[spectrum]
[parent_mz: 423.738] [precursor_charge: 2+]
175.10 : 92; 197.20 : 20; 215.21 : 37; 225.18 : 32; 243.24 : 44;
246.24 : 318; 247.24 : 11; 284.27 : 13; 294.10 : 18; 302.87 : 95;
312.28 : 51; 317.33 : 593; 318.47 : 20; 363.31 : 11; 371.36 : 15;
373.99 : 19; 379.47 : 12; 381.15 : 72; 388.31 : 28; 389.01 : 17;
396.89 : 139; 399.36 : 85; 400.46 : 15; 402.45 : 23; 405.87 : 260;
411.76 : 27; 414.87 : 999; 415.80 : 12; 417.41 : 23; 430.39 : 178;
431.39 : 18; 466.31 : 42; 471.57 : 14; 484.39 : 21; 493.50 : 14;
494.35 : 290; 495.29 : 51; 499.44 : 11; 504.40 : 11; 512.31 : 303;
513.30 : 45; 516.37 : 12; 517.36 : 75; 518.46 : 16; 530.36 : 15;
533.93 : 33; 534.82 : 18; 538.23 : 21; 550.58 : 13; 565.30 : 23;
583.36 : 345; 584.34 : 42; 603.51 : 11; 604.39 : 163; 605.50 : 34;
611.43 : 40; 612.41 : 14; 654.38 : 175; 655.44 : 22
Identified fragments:
414.87,parent-18^2
317.33,y3
583.36,b6-18
246.24,y2
512.31,b5-18
430.39,y4
654.38,b7-18
604.39,y6
302.87,y6^2
175.10,y1
399.36,b4-18
517.36,y5
312.28,b3-18
513.30,b5-18 isotope
243.24,b2
584.34,b6-18 isotope
215.21,a2
605.50,y6 isotope
225.18,b2-18
417.41,b4
655.44,b7-18 isotope
431.39,y4 isotope
518.46,y5 isotope
400.46,b4-18 isotope
Top hit: ELSSLAAR - 99%
Chemical formula: C35H63N11O13
Monoisotopic mass: 845.4607 Da
Intensity explained: 74%
Bond coverage: 6 of 7
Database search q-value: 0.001
Neutral mass: 845.461 Da
Order not fixed by the main ion series: E1-L2

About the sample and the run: Species in the dataset: Bathymodiolus thermophilus and Bathymodiolus azoricus. Sample conditions: material: gill tissue. The proteins underwent trypsin digestion. Fragments were measured at unit resolution, so match them within 0.5 m/z.